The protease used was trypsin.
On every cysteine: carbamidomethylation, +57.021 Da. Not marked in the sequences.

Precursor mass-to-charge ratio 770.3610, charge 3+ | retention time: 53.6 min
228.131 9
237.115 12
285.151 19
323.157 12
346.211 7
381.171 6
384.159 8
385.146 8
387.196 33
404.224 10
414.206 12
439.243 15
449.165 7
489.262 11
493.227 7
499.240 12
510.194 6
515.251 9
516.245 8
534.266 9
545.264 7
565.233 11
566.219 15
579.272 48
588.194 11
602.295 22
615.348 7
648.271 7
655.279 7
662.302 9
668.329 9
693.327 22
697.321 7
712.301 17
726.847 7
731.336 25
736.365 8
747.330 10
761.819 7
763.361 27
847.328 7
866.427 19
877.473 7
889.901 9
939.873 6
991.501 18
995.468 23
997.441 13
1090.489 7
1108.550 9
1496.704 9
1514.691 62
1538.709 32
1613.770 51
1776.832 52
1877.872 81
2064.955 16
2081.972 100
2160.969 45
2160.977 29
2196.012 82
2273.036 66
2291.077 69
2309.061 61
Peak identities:
- 489.262: y4+
- 877.473: y7+
- 439.243: y7++
- 693.327: y11++
- 1514.691: y12+
- 1613.770: y13+
- 1776.832: y14+
- 1877.872: y15+
- 2081.972: y17+
- 2196.012: y18+
- 228.131: b2+
- 285.151: b3+
- 1496.704: y12-H2O+
- 2064.955: y17-NH3+
- 414.206: b4-H2O+
- 515.251: b5-H2O+
- 516.245: b5-NH3+
- 493.227: internal TYVE
Match: INGFTYVETEYDPYKNEVK
Est. probability: 99%
Modified residues: none
Calculated mass: 2308.0899 Da
Error: -12.5 ppm
Intensity explained: 42%
Neutral mass: 2308.061 Da